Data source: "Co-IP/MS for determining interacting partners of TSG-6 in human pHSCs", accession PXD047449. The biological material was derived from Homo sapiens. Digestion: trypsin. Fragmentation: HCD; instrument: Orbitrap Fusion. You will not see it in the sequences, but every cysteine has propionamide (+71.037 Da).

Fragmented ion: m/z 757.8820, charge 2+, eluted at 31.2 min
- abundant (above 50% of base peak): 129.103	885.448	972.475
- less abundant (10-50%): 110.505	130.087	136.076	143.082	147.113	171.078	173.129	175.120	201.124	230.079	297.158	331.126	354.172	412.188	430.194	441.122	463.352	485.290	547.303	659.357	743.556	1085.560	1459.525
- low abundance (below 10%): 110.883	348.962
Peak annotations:
175.120: y1
485.290: y5
659.357: y7
885.448: y9
972.475: y10
1085.560: y11
201.124: b2
430.194: b4
297.158: b3-18
412.188: b4-18
173.129: a2
230.079: int(ND)
331.126: int(TND)
Suggested sequence: VTNDISPESSPGVGR, secure
Modified residues: none | Molecular formula: C62H103N19O25 | Calculated mass: 1513.7372 Da | Precursor mass error: +8.0 ppm | Intensity explained: 64% | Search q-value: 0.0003 | Protein match: Pericentriolar material 1 protein (PCM1, Q15154) | Residues: 60-74 | Protein's organism: Homo sapiens